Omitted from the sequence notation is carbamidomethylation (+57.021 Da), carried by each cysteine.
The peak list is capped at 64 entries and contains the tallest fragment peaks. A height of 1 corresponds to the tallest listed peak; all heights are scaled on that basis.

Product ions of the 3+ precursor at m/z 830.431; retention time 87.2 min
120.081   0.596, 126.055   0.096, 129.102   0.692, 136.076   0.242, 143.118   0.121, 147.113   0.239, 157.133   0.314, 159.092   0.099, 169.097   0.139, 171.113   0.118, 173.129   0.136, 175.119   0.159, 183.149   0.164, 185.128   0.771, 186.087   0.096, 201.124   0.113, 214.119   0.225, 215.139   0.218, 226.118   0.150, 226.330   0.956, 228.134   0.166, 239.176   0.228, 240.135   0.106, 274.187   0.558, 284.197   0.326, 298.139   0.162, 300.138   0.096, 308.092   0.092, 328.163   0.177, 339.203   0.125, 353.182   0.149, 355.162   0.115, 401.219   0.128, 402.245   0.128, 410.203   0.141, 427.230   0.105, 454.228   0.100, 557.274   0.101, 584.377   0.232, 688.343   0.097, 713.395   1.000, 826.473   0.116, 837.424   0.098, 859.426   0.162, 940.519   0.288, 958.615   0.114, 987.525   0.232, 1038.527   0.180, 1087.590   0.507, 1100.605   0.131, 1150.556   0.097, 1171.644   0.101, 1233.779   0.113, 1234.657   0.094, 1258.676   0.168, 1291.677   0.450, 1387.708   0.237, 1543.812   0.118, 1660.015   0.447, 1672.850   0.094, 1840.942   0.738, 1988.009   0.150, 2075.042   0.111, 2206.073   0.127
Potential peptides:
#1 IAVMSFPAEGVESAIKNNIEDVR (firm, 99%)
Modified residues: none
Molecular formula: C108H177N29O36S
Monoisotopic mass: 2488.2632 Da
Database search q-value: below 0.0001
Protein: Cyclin-G-associated kinase (Gak, P97874)
Order not shown by the fragments: I1-A2, P7-A8, G10-V11, N17-D21
Peak labels: imm(F) (120.081), a2+ (157.133), y1+ (175.119), b2+ (185.128), y2+ (274.187), b3+ (284.197), int. PAE (298.139), int. PAEG (355.162), int. PAEGV (454.228), y7+ (859.426), y8+ (987.525), y9+ (1100.605), y10+ (1171.644), y11+ (1258.676), y12+ (1387.708), y14+ (1543.812), y15+ (1672.850), y17+ (1840.942), y18+ (1988.009), y19+ (2075.042), y20+ (2206.073)

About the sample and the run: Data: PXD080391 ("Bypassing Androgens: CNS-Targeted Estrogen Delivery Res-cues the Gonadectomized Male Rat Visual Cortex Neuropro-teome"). Material from Rattus norvegicus was analysed. Conditions of this sample: strain: Brown Norway; material: visual cortex; treatment: orchiectomy. The proteins had been digested by trypsin. Measurements were performed with Orbitrap Exploris 480 as the instrument.